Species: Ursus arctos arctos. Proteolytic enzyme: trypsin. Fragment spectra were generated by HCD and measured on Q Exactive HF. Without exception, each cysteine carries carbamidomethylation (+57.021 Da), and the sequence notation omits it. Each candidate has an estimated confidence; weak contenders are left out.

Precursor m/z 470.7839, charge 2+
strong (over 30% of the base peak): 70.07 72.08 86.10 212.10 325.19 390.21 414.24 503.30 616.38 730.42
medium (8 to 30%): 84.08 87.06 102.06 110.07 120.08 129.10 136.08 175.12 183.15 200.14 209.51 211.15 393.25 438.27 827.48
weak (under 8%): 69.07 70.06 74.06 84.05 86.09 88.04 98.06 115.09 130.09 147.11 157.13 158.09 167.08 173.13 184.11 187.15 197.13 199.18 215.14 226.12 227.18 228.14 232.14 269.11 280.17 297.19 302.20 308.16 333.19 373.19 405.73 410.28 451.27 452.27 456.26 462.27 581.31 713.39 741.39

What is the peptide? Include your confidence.
* IPNILGTGR | almost certain

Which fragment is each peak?
70.07 imm. P; 74.06 imm. T; 86.10 imm. L/I; 87.06 imm. N; 158.09 y1-NH3; 175.12 y1; 183.15 a2; 184.11 internal PN-CO; 199.18 internal IL-CO; 200.14 internal NI-CO; 211.15 b2; 212.10 internal PN; 227.18 internal IL; 228.14 internal NI; 232.14 y2; 297.19 a3; 308.16 b3-NH3; 325.19 b3; 333.19 y3; 373.19 y4-NH3; 390.21 y4; 405.73 y8-NH3(2+); 410.28 a4; 414.24 y8(2+); 438.27 b4; 462.27 prec-NH3(2+); 503.30 y5; 616.38 y6; 713.39 y7-NH3; 730.42 y7; 827.48 y8

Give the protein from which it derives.
xanthine dehydrogenase (XDH, A0A452RHW3, Ursus americanus), residues 873 to 881; number of other genes with the same peptide: 1.

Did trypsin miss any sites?
No.

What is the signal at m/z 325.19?
m/z 325.19 is labelled b3, which refers to the first 3 residues (IPN), charge 1+.

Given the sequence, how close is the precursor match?
theoretical_mz=470.7824; error=+3.3 ppm.